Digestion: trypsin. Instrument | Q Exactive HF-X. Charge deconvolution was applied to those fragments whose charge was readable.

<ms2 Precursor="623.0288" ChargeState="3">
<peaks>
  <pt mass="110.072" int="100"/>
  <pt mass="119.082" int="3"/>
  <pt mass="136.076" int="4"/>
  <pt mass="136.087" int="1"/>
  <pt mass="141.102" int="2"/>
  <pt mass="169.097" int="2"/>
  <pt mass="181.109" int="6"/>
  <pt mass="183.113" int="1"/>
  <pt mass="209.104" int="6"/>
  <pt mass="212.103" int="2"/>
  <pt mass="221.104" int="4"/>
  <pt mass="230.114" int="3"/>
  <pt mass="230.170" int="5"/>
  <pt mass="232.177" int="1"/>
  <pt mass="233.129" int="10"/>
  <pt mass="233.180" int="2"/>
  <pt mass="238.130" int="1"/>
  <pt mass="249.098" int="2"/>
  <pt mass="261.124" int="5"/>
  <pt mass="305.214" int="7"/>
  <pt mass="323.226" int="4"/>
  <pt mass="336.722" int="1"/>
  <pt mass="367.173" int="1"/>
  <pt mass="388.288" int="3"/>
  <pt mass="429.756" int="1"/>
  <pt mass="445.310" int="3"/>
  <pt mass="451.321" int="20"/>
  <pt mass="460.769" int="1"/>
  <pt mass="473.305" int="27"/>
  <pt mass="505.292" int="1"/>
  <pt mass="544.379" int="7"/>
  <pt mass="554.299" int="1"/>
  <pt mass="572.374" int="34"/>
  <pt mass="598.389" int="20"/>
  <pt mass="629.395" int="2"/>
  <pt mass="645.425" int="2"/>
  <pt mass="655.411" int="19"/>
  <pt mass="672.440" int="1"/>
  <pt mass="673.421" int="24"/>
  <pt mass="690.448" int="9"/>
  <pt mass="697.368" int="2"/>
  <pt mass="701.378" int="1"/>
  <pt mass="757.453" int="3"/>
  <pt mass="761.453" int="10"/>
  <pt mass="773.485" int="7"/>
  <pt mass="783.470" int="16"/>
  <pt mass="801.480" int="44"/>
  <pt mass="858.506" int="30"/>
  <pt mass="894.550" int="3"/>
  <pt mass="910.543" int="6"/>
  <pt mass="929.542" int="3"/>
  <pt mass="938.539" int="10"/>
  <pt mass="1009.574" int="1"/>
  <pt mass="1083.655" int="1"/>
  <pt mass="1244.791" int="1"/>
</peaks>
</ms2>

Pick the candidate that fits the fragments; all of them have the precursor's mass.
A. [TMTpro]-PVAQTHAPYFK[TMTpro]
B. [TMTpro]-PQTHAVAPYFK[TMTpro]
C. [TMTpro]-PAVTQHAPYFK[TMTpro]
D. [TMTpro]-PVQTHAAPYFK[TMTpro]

C

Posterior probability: 0.99
Assigned peaks:
- 451.321: y(1)
- 598.389: y(2)
- 761.453: y(3)
- 858.506: y(4)
- 429.756: y(4)++
- 929.542: y(5)
- 473.305: b(2)
- 572.374: b(3)
- 673.421: b(4)
- 801.480: b(5)
- 938.539: b(6)
- 1009.574: b(7)
- 505.292: b(7)++
- 655.411: b(4)-H2O
- 783.470: b(5)-H2O
- 460.769: b(6)-H2O++
- 445.310: a(2)
- 544.379: a(3)
- 645.425: a(4)
- 773.485: a(5)
- 910.543: a(6)
- 141.102: AP-CO internal
- 169.097: AP internal
- 181.109: HA-CO internal
- 209.104: HA internal
- 212.103: TQ-H2O internal
- 230.114: TQ internal
- 233.129: PY-CO internal
- 261.124: PY internal
- 367.173: TQH internal
- 110.072: imm H
- 136.076: imm Y
- 305.214: whole tag